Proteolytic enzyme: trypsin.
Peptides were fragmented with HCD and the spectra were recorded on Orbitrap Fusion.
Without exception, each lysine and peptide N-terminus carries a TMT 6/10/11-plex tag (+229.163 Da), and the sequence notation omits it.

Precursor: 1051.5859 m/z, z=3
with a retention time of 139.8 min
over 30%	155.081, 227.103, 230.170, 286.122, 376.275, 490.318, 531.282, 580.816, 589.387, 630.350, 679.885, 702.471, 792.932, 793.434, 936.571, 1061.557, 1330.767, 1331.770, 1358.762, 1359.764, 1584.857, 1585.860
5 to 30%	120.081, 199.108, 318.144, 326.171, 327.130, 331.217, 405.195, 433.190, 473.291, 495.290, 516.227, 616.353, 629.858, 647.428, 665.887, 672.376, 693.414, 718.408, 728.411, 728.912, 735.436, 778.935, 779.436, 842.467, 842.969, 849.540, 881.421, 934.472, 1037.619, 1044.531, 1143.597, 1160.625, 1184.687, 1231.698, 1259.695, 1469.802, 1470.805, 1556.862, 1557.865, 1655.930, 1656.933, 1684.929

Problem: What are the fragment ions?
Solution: y2 (490.318); b7²⁺ (531.282); tag ion (230.170); y3 (589.387); b9²⁺ (630.350); b10²⁺ (679.885); b12²⁺ iso1 (793.434); internal-PE (227.103); b12²⁺ (792.932); y1 (376.275); y4 (702.471); b7 (1061.557); a10 iso1 (1331.770); a10 (1330.767); b8²⁺ (580.816); y6 (936.571); b12 iso1 (1585.860); b10 iso1 (1359.764); internal-PG (155.081); b10 (1358.762); b12 (1584.857); internal-PGM (286.122); y5 (849.540); y7 (1037.619); y11 iso1 (1470.805); internal-VPE (326.171); y11 (1469.802); b9 (1259.695); b4-NH3 (718.408); F immonium (120.081); internal-PE-CO (199.108); b7-NH3 (1044.531); a12 iso1 (1557.865); y8 (1184.687); b13²⁺ iso1 (842.969); a9 (1231.698); a12 (1556.862); b8 (1160.625); internal-PGMF (433.190); b13²⁺ (842.467); y2-NH3 (473.291); internal-PND (327.130); b4 (735.436); b11²⁺ iso1 (728.912); b11²⁺ (728.411); b1 (331.217); b8-NH3 (1143.597)

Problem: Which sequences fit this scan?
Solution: TTFRPNDVVVPEVPGMFTSFLVNK (confidence 0.90)

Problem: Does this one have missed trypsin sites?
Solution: Zero missed sites.

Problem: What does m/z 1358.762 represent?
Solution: The ion b10 gives the peak at m/z 1358.762; it corresponds to the first 10 residues (TTFRPNDVVV), charge 1+.

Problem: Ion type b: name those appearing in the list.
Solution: b1, b4, b7, b8, b9, b10, b11, b12 and b13.

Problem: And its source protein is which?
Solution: Transmembrane protein 70 homolog, mitochondrial (Tmem70, Q95SS8), residues 167 to 190.